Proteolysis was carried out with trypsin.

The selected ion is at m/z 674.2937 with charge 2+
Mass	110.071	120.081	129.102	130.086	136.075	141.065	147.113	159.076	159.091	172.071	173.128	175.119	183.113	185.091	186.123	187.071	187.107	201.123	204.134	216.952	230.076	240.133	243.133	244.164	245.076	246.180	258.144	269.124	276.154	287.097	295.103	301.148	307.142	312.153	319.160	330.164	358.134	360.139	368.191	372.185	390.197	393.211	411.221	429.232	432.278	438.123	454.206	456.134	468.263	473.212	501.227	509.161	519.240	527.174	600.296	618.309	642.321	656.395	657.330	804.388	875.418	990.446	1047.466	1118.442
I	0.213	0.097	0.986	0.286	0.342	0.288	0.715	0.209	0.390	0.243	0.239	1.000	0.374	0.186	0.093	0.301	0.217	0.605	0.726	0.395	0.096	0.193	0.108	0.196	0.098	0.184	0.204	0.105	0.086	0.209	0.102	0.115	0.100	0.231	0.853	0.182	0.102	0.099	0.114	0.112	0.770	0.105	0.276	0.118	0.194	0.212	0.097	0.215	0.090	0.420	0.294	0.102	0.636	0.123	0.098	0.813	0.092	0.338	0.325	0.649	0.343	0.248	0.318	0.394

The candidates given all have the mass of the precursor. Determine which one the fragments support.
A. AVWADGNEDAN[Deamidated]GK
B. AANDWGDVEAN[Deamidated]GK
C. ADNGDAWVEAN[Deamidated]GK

ADNGDAWVEAN[Deamidated]GK (C).

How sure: 99%
Peaks accounted for: {"y1-H2O": 129.102, "y1-NH3": 130.086, "y1": 147.113, "a2": 159.076, "imm. W": 159.091, "int. NG": 172.071, "y2-H2O": 186.123, "b2": 187.071, "y2-NH3": 187.107, "y2": 204.134, "int. DN": 230.076, "int. DNG": 287.097, "y6-NH3^2+": 301.148, "y3": 319.160, "b4": 358.134, "y4-H2O": 372.185, "y4": 390.197, "b5-NH3": 456.134, "y5-H2O": 501.227, "y5": 519.240, "b6-NH3": 527.174, "y6-H2O": 600.296, "y6": 618.309, "y7": 804.388, "y8": 875.418, "y9": 990.446, "y10": 1047.466}